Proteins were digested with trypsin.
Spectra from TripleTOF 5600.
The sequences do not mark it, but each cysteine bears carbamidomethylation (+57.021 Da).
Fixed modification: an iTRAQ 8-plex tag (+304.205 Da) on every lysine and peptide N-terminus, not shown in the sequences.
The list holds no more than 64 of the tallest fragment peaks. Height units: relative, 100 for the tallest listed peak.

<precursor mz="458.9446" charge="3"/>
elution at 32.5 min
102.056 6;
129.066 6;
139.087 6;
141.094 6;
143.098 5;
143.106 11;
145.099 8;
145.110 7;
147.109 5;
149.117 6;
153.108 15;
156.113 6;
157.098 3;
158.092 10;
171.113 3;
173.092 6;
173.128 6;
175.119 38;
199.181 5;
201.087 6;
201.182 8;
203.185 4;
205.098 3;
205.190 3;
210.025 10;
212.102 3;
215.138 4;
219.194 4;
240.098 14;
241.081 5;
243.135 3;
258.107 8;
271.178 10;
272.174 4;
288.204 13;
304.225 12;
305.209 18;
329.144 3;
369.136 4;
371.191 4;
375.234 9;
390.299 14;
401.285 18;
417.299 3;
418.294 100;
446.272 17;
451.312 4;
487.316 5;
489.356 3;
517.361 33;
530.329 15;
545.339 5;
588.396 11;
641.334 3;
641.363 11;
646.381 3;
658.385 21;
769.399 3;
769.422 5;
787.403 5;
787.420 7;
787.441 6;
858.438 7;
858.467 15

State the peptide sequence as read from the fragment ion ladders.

From precursor m/z 458.9446 and charge 3+, the neutral mass comes to 1373.812 Da.

y series (read from the C-terminus; start 19.018, water plus a proton):
y1 175.119: +156.101 = R
y2 288.204: +113.085 = L/I
y3 401.285: +113.081 = L/I
y4 530.329: +129.044 = E
y5 658.385: +128.056 = Q
y6 787.441: +129.056 = E
y7 858.467: +71.026 = A
Last y ion to whole peptide (MH+): 516.35 = a gap consistent with L/I + V, after taking off the terminal +304.21

The b series is read from the N-terminus and starts from a proton (1.007):
b1 418.294: +417.287 = L/I with the terminal +304.21
b2 517.361: +99.067 = V
b3 588.396: +71.035 = A

The spectrum matches LVAEQELIR, whose calculated mass is 1373.819 Da. Telling L from I takes more than these masses.

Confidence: 99%
Explained peaks:
* 102.056 = imm(E)
* 158.092 = y1-NH3
* 171.113 = internal VA
* 173.092 = internal AE-CO
* 175.119 = y1
* 201.087 = internal AE
* 215.138 = internal EL-CO
* 240.098 = internal EQ-H2O
* 243.135 = internal EL
* 258.107 = internal EQ
* 271.178 = y2-NH3
* 288.204 = y2
* 329.144 = internal AEQ
* 371.191 = internal QEL
* 390.299 = a1
* 401.285 = y3
* 418.294 = b1
* 517.361 = b2
* 530.329 = y4
* 588.396 = b3
* 641.363 = y5-NH3
* 658.385 = y5
* 769.422 = y6-H2O
* 787.441 = y6
* 858.467 = y7